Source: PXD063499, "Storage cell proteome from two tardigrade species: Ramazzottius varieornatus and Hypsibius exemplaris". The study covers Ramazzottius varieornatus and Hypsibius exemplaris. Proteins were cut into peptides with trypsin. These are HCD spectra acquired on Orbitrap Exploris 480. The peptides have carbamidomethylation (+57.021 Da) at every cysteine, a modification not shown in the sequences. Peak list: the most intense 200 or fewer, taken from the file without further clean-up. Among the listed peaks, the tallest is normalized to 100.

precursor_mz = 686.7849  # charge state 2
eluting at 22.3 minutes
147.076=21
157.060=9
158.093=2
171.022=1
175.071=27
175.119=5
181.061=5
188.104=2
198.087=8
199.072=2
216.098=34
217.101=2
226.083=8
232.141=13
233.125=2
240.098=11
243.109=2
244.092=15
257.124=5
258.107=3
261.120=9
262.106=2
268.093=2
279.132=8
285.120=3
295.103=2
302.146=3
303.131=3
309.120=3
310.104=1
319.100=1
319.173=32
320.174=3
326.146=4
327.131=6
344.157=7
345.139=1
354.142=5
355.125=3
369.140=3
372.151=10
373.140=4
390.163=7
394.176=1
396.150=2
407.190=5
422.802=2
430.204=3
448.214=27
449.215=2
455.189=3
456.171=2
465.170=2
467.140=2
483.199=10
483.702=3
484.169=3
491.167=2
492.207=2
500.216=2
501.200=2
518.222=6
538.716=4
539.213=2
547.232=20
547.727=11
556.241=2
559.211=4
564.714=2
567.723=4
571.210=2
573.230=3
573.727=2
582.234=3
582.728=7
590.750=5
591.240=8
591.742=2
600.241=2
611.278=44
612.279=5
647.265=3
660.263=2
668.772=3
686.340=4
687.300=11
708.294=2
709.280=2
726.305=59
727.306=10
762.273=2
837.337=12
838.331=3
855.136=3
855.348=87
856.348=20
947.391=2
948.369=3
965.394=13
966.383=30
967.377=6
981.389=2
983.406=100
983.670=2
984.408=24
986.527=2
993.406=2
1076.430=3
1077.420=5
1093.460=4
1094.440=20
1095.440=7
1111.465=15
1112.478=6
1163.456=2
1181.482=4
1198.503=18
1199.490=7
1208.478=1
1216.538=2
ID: SSSQQEDYESGR - very high
Calculated mass: 1371.5539 Da
Explained intensity: 80%
Backbone bonds with an ion: 10 of 11
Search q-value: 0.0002
Species: Ramazzottius varieornatus
Precursor neutral mass: 1371.555 Da
Stretches of unproven order: none
Assignments: 147.08 is a2, 157.06 is b2-H2O, 158.09 is y1-NH3, 175.07 is b2, 175.12 is y1, 188.10 is internal SQ-CO, 198.09 is internal SQ-H2O, 216.10 is internal SQ, 217.10 is internal SQ 13C, 232.14 is y2, 240.10 is internal QE-H2O, 244.09 is b3-H2O, 257.12 is internal QQ, 258.11 is internal QE, 262.11 is b3, 285.12 is internal SSQ-H2O, 302.15 is y3-NH3, 303.13 is internal SSQ, 319.17 is y3, 320.17 is y3 13C, 326.15 is internal SQQ-H2O, 344.16 is internal SQQ, 372.15 is b4-H2O, 373.14 is b4-NH3, 390.16 is b4, 430.20 is y4-H2O, 448.21 is y4, 449.22 is y4 13C, 483.20 is y8-H2O 2+, 483.70 is y8-H2O 2+ 13C, 492.21 is y8 2+, 518.22 is b5, 547.23 is y9-H2O 2+, 556.24 is y9 2+, 590.75 is y10-H2O 2+, 591.24 is y10-NH3 2+, 591.74 is y10-NH3 2+ 13C, 611.28 is y5, 612.28 is y5 13C, 647.27 is b6, 708.29 is y6-H2O, 709.28 is y6-NH3, 726.31 is y6, 727.31 is y6 13C, 837.34 is y7-H2O, 855.35 is y7, 856.35 is y7 13C, 965.39 is y8-H2O, 966.38 is y8-NH3, 983.41 is y8, 984.41 is y8 13C, 1093.46 is y9-H2O, 1094.44 is y9-NH3, 1095.44 is y9-NH3 13C, 1111.47 is y9, 1112.48 is y9 13C, 1181.48 is y10-NH3, 1198.50 is y10